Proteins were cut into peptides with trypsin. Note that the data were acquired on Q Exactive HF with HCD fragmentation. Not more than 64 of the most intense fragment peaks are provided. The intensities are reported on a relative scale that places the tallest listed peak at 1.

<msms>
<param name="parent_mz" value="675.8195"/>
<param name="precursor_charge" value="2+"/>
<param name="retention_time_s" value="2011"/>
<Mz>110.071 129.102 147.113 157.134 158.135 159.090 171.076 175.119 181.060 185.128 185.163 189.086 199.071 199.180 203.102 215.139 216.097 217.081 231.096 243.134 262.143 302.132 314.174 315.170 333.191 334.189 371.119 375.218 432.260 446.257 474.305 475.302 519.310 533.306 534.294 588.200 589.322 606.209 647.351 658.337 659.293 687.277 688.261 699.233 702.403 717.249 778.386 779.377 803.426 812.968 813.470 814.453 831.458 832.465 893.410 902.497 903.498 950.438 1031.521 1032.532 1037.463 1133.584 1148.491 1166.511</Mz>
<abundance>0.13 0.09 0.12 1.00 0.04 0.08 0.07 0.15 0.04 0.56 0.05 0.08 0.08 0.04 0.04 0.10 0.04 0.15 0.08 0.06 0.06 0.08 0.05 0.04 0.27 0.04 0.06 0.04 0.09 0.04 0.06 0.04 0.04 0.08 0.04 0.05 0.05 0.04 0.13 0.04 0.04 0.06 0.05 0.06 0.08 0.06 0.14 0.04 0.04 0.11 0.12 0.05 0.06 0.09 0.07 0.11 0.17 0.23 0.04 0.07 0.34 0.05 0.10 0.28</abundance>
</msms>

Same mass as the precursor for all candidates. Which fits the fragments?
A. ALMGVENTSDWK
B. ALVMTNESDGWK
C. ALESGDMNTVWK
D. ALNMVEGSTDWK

Option C: ALESGDMNTVWK. Matched b and y ion counts: 4 for A, 4 for B, 12 for C and 4 for D.

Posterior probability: 0.99
Ion assignments:
| m/z | ion |
|---|---|
| 129.102 | y(1)-H2O |
| 147.113 | y(1) |
| 157.134 | a(2) |
| 159.090 | immonium W |
| 185.128 | b(2) |
| 189.086 | internal ES-CO |
| 199.071 | internal ES-H2O |
| 215.139 | internal LE-CO |
| 216.097 | internal NT |
| 217.081 | internal ES |
| 243.134 | internal LE |
| 314.174 | b(3) |
| 333.191 | y(2) |
| 432.260 | y(3) |
| 533.306 | y(4) |
| 647.351 | y(5) |
| 778.386 | y(6) |
| 893.410 | y(7) |
| 950.438 | y(8) |
| 1037.463 | y(9) |
| 1148.491 | y(10)-H2O |
| 1166.511 | y(10) |